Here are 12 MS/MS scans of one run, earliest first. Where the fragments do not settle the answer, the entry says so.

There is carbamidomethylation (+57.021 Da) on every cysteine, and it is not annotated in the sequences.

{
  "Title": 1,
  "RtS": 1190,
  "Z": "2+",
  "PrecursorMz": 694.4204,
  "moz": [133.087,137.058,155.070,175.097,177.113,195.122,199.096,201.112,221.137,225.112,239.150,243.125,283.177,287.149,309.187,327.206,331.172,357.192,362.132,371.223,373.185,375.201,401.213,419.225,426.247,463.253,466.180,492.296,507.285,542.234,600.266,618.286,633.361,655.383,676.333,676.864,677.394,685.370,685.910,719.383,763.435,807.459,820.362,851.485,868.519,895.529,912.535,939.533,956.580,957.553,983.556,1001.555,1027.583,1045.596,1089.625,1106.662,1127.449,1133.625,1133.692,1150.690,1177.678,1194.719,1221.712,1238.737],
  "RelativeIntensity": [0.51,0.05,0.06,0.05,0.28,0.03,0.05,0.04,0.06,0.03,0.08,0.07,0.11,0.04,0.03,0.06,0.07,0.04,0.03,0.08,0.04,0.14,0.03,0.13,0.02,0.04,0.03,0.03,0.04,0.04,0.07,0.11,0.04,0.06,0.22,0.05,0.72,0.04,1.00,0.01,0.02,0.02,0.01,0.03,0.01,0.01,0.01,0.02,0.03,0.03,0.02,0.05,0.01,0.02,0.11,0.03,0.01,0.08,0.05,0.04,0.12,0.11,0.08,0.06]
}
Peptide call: unassigned

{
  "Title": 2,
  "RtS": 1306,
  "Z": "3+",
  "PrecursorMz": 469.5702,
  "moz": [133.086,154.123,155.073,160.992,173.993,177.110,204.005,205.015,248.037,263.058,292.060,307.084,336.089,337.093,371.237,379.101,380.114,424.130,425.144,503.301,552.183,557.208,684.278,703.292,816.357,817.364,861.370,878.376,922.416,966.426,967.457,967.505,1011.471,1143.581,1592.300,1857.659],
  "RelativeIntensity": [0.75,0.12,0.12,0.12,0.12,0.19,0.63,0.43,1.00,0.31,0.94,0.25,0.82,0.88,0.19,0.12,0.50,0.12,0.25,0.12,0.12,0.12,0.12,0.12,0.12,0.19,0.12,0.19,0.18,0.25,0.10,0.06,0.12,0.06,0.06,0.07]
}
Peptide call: not identified

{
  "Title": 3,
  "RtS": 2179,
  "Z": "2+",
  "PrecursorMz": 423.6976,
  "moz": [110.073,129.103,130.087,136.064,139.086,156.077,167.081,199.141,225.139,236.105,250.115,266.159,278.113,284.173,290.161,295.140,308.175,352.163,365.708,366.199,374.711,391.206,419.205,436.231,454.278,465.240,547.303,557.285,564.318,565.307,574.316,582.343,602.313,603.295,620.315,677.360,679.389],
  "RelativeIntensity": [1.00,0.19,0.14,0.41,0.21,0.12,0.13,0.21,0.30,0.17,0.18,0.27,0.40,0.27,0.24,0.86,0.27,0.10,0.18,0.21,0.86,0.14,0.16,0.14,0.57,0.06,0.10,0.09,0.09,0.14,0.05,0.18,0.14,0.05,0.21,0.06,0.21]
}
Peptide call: S[+79.9663]PQGLHK (99%)
Peak annotations: immonium H (110.073); y1-H2O+ (129.103); y1-NH3+ (130.087); b2-H3PO4+ (167.081); y2-H2O+ (266.159); y2+ (284.173); b3-H3PO4+ (295.140); b4-H3PO4+ (352.163); prec-H3PO4++ (374.711); internal-QGLH (436.231); y4+ (454.278); b5-H3PO4+ (465.240); y5-NH3+ (565.307); y5+ (582.343); b6-H3PO4+ (602.313); y6+ (679.389)

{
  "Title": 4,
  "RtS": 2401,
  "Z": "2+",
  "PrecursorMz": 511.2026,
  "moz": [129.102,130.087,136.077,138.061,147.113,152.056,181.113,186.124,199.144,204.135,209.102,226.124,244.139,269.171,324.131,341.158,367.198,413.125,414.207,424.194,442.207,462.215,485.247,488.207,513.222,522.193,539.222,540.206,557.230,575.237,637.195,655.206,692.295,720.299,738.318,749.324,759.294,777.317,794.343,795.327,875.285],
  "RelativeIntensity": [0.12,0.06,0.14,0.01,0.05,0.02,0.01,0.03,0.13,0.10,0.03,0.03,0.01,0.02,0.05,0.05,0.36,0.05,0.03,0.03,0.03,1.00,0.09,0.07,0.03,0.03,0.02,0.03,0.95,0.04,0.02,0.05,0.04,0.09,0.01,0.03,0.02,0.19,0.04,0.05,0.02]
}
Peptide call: S[+79.9663]RDTDYGK (80%) / SRDT[+79.9663]DYGK (20%)
The fragments leave the site open.
Peak annotations for the first candidate: y1-H2O+ (129.102); y1-NH3+ (130.087); immonium Y (136.077); y1+ (147.113); y2-H2O+ (186.124); y2+ (204.135); b3-H3PO4+ (341.158); y3+ (367.198); b4-H3PO4+ (442.207); prec-H3PO4++ (462.215); internal-RDTD (488.207); b5-H3PO4+ (557.230); b5-H2O+ (637.195); b5+ (655.206); b6-H3PO4+ (720.299); b7-H3PO4+ (777.317); b7+ (875.285)

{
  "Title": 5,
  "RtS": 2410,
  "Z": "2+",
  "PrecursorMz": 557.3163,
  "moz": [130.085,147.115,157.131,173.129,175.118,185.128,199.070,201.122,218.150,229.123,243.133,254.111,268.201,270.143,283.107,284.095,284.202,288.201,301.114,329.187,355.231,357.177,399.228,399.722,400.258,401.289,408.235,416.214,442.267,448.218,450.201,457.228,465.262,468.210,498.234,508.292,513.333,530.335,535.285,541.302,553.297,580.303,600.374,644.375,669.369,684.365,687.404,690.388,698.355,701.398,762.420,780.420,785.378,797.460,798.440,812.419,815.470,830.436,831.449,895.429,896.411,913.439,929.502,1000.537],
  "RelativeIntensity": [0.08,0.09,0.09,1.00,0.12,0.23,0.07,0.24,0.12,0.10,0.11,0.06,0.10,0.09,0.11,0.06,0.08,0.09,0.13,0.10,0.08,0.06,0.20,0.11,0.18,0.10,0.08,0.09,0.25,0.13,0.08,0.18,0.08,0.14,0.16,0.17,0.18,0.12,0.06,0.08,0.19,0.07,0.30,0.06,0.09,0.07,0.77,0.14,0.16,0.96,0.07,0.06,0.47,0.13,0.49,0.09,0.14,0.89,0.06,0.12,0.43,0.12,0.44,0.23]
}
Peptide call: LAVDDISRPK (70%)
Peak annotations: y1-NH3+ (130.085); y1+ (147.115); a2+ (157.131); b2+ (185.128); b3+ (284.202); b4+ (399.228); y8++ (465.262); y5+ (600.374); y7-H2O+ (812.419); y7+ (830.436); y8+ (929.502); y9+ (1000.537)

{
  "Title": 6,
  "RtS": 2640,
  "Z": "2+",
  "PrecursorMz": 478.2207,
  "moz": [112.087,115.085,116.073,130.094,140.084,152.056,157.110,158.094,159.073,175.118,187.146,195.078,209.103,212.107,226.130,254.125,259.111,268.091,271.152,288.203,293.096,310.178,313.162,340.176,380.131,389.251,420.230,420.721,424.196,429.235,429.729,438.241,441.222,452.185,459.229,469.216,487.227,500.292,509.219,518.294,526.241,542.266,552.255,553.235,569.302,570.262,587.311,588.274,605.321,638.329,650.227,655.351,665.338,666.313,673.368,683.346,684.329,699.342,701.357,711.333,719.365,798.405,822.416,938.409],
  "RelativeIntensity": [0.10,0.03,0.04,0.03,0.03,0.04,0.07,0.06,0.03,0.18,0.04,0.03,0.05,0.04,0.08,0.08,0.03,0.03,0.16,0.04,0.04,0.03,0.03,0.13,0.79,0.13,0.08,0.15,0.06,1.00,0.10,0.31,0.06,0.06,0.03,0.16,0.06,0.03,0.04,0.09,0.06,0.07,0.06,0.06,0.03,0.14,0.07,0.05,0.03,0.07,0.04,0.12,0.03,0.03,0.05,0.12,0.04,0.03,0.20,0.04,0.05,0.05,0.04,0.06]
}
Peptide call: RNS[+79.9663]ETLR (50%) / RNS[+79.9663]ETIR (50%)
I/L variants: identical fragment masses.
Peak annotations for the first candidate: immonium R-NH3 (112.087); y1-H2O+ (157.110); y1-NH3+ (158.094); y1+ (175.118); b2-NH3+ (254.125); b2+ (271.152); y2+ (288.203); b3-H3PO4+ (340.176); y3+ (389.251); prec-H3PO4++ (429.235); prec-H2O++ (469.216); y4+ (518.294); b5-H3PO4+ (570.262); y5-H3PO4+ (587.311); b5-H2O+ (650.227); b6-H3PO4+ (683.346); y6-H3PO4+ (701.357)

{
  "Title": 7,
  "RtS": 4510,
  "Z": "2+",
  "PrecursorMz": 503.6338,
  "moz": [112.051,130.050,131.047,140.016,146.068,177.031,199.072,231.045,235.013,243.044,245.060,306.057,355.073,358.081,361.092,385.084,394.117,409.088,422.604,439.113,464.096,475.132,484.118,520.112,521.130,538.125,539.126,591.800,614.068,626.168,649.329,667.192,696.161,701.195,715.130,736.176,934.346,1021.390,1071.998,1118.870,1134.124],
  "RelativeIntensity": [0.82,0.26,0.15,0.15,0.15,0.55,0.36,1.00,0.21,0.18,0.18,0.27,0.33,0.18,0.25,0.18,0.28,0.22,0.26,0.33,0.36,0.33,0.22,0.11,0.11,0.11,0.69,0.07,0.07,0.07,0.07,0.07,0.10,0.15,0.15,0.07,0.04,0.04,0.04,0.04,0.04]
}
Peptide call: unassigned

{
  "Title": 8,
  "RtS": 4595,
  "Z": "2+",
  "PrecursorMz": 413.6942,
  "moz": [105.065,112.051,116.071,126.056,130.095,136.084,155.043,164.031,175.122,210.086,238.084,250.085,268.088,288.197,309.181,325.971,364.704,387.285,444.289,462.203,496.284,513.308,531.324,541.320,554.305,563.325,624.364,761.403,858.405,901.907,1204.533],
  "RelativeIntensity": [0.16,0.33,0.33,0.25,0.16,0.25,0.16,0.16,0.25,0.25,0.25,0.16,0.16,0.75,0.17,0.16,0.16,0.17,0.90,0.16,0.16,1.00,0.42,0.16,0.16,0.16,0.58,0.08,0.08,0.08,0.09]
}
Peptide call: S[+79.9663]QSGVLR (95%)
Peak annotations: y1+ (175.122); y2+ (288.197); prec-H3PO4++ (364.704); y4+ (444.289); y5-H2O+ (513.308); y5+ (531.324)

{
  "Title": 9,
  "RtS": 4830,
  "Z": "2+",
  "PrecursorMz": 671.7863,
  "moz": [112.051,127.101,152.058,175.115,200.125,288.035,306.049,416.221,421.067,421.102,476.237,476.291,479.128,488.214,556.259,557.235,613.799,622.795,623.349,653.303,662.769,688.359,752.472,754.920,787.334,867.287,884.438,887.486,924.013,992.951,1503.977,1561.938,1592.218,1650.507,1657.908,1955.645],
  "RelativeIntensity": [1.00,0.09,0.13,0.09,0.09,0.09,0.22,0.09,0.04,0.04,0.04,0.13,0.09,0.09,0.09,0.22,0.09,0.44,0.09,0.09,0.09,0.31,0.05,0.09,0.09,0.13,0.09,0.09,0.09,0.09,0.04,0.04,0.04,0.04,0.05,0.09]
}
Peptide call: SERDS[+79.9663]PDTSLR (75%)
Peak annotations: y1+ (175.115); y4+ (476.291); b4+ (488.214); b5-H3PO4+ (557.235); prec-H3PO4++ (622.795); prec-H2O++ (662.769); y6+ (688.359); b7+ (867.287)

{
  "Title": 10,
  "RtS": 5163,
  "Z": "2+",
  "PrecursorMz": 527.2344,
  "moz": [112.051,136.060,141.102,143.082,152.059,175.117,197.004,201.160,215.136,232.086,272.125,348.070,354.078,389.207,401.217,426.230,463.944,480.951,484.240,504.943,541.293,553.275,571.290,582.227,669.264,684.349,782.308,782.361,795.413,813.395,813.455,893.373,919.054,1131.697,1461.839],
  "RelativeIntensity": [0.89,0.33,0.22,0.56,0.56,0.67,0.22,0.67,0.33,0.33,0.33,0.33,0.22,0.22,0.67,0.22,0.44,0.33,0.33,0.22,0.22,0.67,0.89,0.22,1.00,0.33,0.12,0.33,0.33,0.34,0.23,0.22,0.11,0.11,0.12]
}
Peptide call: AAEIST[+79.9663]PER (90%) / AAEIS[+79.9663]TPER (10%)
The fragments leave the site open.
Peak annotations for the first candidate: b2+ (143.082); y1+ (175.117); b3+ (272.125); y3+ (401.217); y5-H3PO4+ (571.290); y4+ (582.227); y5+ (669.264); y7-H3PO4+ (813.395); y7-H2O+ (893.373)

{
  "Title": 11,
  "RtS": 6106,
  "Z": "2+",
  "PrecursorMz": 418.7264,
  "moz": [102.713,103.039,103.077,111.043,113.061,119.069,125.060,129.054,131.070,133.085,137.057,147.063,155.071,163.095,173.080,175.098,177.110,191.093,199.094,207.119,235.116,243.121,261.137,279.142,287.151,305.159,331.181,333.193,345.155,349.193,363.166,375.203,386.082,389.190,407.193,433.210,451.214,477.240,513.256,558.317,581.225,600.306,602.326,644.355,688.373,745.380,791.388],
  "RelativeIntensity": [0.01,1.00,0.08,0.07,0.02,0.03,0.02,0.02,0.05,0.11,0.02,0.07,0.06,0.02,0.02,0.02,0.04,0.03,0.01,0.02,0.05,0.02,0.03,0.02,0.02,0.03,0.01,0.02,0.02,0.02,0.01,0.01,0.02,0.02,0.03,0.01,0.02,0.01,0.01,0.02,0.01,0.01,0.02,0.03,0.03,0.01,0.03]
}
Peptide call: not identified

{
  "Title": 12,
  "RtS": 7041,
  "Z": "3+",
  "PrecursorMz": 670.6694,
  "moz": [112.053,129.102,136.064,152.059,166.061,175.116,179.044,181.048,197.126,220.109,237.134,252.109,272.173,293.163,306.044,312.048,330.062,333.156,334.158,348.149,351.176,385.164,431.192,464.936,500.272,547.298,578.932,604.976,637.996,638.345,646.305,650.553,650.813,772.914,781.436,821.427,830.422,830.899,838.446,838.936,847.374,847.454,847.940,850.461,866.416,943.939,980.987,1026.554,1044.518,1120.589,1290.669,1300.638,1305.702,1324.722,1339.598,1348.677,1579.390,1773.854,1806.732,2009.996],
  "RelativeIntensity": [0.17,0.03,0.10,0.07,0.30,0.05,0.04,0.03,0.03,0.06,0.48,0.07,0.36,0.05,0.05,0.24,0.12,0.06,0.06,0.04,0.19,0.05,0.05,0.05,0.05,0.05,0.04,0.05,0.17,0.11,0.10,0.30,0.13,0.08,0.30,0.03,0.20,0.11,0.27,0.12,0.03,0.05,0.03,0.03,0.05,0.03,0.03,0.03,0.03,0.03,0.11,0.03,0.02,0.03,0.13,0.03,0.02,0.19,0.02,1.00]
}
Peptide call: VHNPVVESSIQPQRS[+79.9663]PR (90%)
Peak annotations: y1+ (175.116); b2+ (237.134); y2+ (272.173); b3+ (351.176); b5+ (547.298); y14-H3PO4++ (781.436); y14++ (830.422); y15-H3PO4++ (838.446); y7-H3PO4+ (850.461); y15+ (1773.854); prec+ (2009.996)

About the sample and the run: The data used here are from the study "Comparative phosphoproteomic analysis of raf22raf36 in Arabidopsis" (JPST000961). organism=Arabidopsis thaliana. Phosphopeptide-enriched protein digests from Arabidopsis plants analysed by LC-MS/MS on a TripleTOF 5600. The digesting enzyme was trypsin. Acquired on TripleTOF 5600.